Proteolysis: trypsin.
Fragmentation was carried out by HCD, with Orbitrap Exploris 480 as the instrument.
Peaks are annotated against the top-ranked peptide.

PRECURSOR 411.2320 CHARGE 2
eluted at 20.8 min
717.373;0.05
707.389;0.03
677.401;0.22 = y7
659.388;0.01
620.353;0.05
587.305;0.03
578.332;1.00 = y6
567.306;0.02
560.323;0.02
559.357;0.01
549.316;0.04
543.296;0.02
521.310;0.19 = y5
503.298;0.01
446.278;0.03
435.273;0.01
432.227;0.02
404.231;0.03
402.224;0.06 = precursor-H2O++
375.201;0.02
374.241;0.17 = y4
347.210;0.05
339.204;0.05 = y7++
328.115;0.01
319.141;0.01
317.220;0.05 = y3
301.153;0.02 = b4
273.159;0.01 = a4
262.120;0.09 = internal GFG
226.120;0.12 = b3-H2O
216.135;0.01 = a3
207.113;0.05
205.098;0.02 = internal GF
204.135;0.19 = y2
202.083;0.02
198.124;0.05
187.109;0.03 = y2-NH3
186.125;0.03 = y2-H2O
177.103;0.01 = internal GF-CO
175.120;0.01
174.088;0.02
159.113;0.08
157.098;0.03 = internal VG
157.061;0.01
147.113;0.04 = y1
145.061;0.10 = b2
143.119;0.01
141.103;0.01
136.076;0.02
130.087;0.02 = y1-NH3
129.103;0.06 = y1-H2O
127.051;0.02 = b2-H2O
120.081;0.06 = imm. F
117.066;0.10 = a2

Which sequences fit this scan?
GSVGFGLGK (0.99)
Apparently also in the isolation window: NSANFRI (2+, m/z 411.22): 202.08 (b2) | 435.27 (y3) | 549.32 (y4) | 620.35 (y5) | 707.39 (y6)